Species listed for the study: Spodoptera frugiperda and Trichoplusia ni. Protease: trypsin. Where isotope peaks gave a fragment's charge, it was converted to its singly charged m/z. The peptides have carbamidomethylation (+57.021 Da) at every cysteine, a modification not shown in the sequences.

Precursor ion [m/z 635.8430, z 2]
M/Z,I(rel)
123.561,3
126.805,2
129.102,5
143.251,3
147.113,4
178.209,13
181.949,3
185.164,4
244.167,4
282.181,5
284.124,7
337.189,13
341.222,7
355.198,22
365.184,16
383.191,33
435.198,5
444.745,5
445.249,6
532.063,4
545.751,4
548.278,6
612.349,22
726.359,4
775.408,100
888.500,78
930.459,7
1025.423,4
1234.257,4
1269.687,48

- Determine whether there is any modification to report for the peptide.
  Modified: yes (cyclisation to pyroglutamate on the N-terminus).

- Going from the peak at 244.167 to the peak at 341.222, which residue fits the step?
  Here the gap is 97.055, a match for proline (P) with its residue mass of 97.053.

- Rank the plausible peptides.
  [-17.0265]-QATVLYDRPPK
Certainty: near certain

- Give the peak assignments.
  y1-H2O (129.102) | y1 (147.113) | y2 (244.167) | b3 (284.124) | y3 (341.222) | a4 (355.198) | b4-H2O (365.184) | b4 (383.191) | int YDR (435.198) | y7²⁺ (444.745) | y7²⁺ 13C (445.249) | y5 (612.349) | y6 (775.408) | y7 (888.500) | b8 (930.459)

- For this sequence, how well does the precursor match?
  The computed m/z is 635.8431; the error is therefore -0.2 ppm.